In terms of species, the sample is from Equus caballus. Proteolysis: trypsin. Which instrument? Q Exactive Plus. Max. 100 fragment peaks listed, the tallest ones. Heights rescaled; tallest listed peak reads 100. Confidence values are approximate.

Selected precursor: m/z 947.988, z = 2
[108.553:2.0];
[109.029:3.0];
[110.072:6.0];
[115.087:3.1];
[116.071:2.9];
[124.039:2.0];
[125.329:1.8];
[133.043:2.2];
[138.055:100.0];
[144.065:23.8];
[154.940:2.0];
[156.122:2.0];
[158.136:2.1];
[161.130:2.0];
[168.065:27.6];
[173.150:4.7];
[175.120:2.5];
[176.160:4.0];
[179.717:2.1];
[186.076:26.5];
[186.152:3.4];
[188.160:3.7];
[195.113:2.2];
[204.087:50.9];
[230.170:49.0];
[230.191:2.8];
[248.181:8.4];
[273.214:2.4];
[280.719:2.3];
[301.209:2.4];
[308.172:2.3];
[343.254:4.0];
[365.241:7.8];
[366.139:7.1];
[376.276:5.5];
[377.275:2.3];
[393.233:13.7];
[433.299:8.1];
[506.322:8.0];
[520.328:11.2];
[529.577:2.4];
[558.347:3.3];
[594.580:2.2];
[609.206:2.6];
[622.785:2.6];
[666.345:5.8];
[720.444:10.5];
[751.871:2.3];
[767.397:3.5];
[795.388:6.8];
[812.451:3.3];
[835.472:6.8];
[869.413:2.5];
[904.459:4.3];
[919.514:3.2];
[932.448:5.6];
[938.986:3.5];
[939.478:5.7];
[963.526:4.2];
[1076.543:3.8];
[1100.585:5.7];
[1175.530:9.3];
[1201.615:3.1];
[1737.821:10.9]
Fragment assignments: y1 376.28, y2 433.30, y3 520.33, y5 720.44, y6 835.47, y7 963.53, y8 1100.59, y11^2 751.87, b1 393.23, b2 506.32, b3 666.35, b4 795.39, b5 932.45, b7 1175.53, b8-H2O^2 622.79, a1 365.24, a4 767.40, a5 904.46, prec-H2O^2 938.99, prec-NH3^2 939.48, imm(H) 110.07, imm(C(cam)) 133.04, tag ion 230.17
Putative IDs:
1) [+229.1629]-YIC[+57.0215]EHQDSISGK[+229.1629]	0.99
Modifications: a TMT 6/10/11-plex tag on the N-terminus, carbamidomethylation on C3 and a TMT 6/10/11-plex tag on K12
Elemental formula: C76[13C]8H133N19[15N]2O26S
Theoretical neutral mass: 1893.9660 Da
Explained intensity: 35%
Bonds covered: 10 of 11
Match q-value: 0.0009
Protein's organism: Equus caballus
Observed mass: 1893.961 Da
Order taken from the database: S8-I9